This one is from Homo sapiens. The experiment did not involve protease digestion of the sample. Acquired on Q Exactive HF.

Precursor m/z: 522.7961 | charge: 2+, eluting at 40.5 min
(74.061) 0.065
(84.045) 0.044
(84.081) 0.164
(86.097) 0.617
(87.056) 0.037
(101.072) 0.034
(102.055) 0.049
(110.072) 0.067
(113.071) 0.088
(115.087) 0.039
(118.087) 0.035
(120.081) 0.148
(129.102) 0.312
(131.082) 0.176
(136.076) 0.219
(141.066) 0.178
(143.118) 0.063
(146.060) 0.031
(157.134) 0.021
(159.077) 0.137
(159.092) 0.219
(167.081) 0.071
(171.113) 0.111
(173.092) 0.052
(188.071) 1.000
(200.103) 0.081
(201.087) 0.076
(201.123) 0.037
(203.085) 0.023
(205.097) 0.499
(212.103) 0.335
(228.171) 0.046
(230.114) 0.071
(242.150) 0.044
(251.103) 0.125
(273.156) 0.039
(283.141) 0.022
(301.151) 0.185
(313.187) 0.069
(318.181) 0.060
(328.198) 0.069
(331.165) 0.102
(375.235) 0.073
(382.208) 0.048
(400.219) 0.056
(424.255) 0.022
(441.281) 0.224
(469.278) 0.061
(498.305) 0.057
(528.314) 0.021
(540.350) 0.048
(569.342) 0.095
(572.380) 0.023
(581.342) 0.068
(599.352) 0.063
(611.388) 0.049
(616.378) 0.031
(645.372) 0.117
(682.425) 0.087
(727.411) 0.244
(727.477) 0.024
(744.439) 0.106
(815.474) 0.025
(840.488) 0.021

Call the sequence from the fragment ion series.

Neutral mass 1043.578 Da (precursor m/z 522.7961, 2+).

In the y series, reading runs from the C-terminus and begins at water plus a proton (19.018):
y1 205.097: +186.079 = W
y2 318.181: +113.084 = L/I
y ion 645.372: +327.191 = a gap, left open
y ion 744.439: +99.067 = V
y ion 815.474: +71.035 = A
What remains between the final y ion and the whole peptide (MH+)? 229.11 = a gap consistent with Q + T

b series, read from the N-terminus, starting from a proton (1.007):
b2 159.077: +158.070 = a gap consistent with A + S, or G + T
b3 230.114: +71.037 = A
b4 301.151: +71.037 = A
b5 400.219: +99.068 = V
b6 528.314: +128.095 = K
b7 599.352: +71.038 = A
b8 727.411: +128.059 = Q
b9 840.488: +113.077 = L/I
The whole peptide (MH+ - H2O) lies 186.09 above the last b ion, matching W

So far the sequence reads [158.070 Da]AAVKAQLW, with masses in place of the unread parts. I and L are not distinguished.

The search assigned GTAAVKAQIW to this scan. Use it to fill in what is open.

GT accounts for the 158.070 gap (calc. 158.069).
The whole peptide comes to 1043.576 Da, against 1043.578 measured.

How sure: 99%
Fragment assignments: immonium T = 74.061; immonium Q-NH3 = 84.045; immonium K-NH3 = 84.081; immonium L/I = 86.097; immonium Q = 101.072; a2 = 131.082; b2-H2O = 141.066; internal AV-CO = 143.118; b2 = 159.077; immonium W = 159.092; internal AV = 171.113; internal TA = 173.092; internal AQ = 200.103; y1 = 205.097; b3-H2O = 212.103; internal VK = 228.171; b3 = 230.114; internal QI = 242.150; a4 = 273.156; b4-H2O = 283.141; b4 = 301.151; internal AQI = 313.187; y2 = 318.181; internal KAQ = 328.198; b5-H2O = 382.208; b5 = 400.219; internal KAQI = 441.281; b6 = 528.314; b7-H2O = 581.342; b7 = 599.352; y5 = 645.372; b8 = 727.411; y6 = 744.439; y7 = 815.474; b9 = 840.488